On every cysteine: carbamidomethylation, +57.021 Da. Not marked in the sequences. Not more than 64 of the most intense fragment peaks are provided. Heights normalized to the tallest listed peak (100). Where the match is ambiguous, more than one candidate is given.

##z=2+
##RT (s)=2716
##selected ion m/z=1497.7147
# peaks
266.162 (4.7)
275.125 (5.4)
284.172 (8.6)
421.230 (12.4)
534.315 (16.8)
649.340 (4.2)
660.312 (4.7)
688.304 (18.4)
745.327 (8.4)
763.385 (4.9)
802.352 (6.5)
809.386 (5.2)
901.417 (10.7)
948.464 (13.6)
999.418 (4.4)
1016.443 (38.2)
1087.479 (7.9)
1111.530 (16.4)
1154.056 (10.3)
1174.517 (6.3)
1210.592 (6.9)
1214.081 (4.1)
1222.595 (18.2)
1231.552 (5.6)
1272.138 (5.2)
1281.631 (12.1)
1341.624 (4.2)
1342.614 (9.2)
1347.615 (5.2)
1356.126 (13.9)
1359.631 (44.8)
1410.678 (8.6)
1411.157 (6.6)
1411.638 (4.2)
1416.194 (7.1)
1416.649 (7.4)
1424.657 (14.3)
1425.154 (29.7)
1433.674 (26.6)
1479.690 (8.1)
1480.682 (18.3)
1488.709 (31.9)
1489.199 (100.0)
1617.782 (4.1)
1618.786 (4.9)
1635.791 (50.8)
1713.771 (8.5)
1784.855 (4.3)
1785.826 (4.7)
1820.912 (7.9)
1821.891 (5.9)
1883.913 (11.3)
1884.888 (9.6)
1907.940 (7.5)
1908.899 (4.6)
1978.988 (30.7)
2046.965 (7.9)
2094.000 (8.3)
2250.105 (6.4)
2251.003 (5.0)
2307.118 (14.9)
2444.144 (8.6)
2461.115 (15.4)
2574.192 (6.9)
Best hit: NSSYVHGGVDASGKPQEAVYGQNDIHHK (99%)
Calculated mass: 2993.4016 Da
Precursor error: +4.4 ppm
Cleavages seen: 22 of 27
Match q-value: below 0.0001
From protein: Ras GTPase-activating protein-binding protein 2 (G3BP2, Q9UN86)
Organism: Homo sapiens
Interpreted peaks: 1489.199 [precursor-NH3++] | 1635.791 [y14] | 1359.631 [b14] | 1016.443 [b10] | 1488.709 [precursor-H2O++] | 1978.988 [y18] | 1425.154 [b27++ M+1] | 688.304 [b6] | 1222.595 [y23++] | 534.315 [y4] | 1111.530 [y9] | 2461.115 [b24] | 2307.118 [y22] | 1424.657 [b27++] | 1356.126 [b26++] | 948.464 [y8] | 421.230 [y3] | 1281.631 [y11] | 1883.913 [b19] | 901.417 [b9] | 1154.056 [y22++] | 1342.614 [b14-NH3] | 1410.678 [y12] | 284.172 [y2] | 2444.144 [y23] | 1713.771 [b17] | 745.327 [b7] | 2094.000 [y19] | 2046.965 [b20] | 1087.479 [b11] | 1820.912 [y16] | 1907.940 [y17] | 1210.592 [y10] | 2574.192 [b25] | 802.352 [b8] | 2250.105 [y21] | 1174.517 [b12] | 1231.552 [b13] | 275.125 [int. HH] | 1272.138 [y24++] | 1347.615 [b26-NH3++] | 809.386 [y14-H2O++] | 1618.786 [y14-NH3] | 763.385 [y6] | 660.312 [a6] | 266.162 [y2-H2O] | 999.418 [b10-NH3] | 649.340 [y5] | 1341.624 [b14-H2O] | 1214.081 [y23-NH3++] | 1617.782 [y14-H2O]

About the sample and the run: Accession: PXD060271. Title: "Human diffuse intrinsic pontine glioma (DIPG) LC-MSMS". Organism(s): Homo sapiens. Enzyme: trypsin. Instrument = Q Exactive HF; fragmentation = HCD.